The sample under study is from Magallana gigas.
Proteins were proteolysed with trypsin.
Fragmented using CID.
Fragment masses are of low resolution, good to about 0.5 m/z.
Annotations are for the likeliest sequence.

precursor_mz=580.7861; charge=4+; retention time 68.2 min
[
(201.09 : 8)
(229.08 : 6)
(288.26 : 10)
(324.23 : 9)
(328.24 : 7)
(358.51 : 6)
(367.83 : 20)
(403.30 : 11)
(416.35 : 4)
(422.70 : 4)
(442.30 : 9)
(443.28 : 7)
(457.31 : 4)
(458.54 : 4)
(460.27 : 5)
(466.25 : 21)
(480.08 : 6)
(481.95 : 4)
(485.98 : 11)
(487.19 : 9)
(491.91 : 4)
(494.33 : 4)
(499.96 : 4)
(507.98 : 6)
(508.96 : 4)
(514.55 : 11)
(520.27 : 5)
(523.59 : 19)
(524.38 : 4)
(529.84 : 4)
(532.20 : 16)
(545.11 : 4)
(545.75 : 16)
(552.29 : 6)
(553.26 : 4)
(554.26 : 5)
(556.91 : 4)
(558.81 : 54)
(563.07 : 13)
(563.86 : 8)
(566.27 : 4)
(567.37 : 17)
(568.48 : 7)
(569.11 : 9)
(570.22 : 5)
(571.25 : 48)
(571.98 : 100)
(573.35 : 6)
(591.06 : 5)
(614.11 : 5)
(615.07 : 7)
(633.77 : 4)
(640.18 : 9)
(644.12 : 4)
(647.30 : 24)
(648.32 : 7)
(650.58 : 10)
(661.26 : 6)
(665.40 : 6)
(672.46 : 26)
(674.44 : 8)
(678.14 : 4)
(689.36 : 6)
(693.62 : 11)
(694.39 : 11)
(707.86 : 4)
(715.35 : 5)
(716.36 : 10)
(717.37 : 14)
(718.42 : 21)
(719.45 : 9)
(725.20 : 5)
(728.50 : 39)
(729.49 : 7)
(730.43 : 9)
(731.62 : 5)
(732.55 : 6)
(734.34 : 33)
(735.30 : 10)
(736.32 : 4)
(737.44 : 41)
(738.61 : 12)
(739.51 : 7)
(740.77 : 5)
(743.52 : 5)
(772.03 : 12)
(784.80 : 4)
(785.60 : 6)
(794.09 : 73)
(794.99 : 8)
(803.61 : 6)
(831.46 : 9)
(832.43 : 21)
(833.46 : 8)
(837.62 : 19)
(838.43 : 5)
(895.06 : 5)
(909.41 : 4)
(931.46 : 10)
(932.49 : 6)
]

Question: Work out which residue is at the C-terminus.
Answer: It is arginine (R).

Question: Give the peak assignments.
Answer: 288.26 is y(2) +LR | 403.30 is y(3) +D | 532.20 is y(4) +E | 647.30 is y(5) +D | 324.23 is y(5)++ | 734.34 is y(6) +S | 367.83 is y(6)++ | 674.44 is y(12)++ | 457.31 is b(5) | 715.35 is b(7) +EE | 650.58 is b(12)++ | 737.44 is b(14)++ +SS | 794.09 is b(15)++ +L | 837.62 is b(16)++ +S | 640.18 is b(18)+++ +DE | 717.37 is y(6)-NH3 | 728.50 is b(14)-H2O++ | 558.81 is b(16)+++ or y(10)-H2O++ | 716.36 is y(6)-H2O or b(20)+++ | 648.32 is y(5) isotope | 735.30 is y(6) isotope

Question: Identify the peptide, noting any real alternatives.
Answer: KALGSEEEEGRISSLSDEDLR (confidence 0.99)

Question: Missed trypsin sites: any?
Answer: After K1 and R11; 2 in total.

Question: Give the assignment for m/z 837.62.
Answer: The peak at m/z 837.62 is the ion b(16)++, which here means the first 16 residues (KALGSEEEEGRISSLS), charge 2+.

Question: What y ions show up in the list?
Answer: y2, y3, y4, y5, y6 and y12.